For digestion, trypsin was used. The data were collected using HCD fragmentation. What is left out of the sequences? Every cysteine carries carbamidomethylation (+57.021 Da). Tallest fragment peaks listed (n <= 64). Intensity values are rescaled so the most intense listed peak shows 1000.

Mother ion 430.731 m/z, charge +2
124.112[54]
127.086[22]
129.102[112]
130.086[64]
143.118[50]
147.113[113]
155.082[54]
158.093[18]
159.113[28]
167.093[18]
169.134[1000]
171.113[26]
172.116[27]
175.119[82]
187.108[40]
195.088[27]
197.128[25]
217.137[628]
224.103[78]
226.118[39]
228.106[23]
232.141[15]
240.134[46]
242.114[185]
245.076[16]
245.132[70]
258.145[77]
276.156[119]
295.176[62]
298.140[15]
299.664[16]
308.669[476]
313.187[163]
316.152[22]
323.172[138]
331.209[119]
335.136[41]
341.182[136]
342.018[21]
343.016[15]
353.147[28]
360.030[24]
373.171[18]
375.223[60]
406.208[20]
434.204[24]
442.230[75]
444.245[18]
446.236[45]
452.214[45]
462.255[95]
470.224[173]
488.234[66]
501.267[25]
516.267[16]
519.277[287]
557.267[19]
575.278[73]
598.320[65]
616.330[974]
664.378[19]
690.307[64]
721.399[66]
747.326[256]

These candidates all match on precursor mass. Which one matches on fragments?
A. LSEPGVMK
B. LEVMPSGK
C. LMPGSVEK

The answer is C. Compare the matched b and y ions: 1 for A, 1 for B and 8 for C.

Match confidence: very high
Assigned peaks: y1 = 147.113; y2 = 276.156; y3 = 375.223; y4 = 462.255; y5 = 519.277; y6 = 616.330; y6^2+ = 308.669; b2 = 245.132; y1-H2O = 129.102; y1-NH3 = 130.086; y2-H2O = 258.145; y4-H2O = 444.245; y5-H2O = 501.267; y6-H2O = 598.320; y6-H2O^2+ = 299.664; a2 = 217.137; internal PG-CO = 127.086; internal PG = 155.082; internal SV-CO = 159.113; internal SV = 187.108; internal PGS-H2O = 224.103; internal PGS = 242.114; internal SVE-H2O = 298.140; internal SVE = 316.152; internal PGSV = 341.182; internal GSVE = 373.171; internal PGSVE = 470.224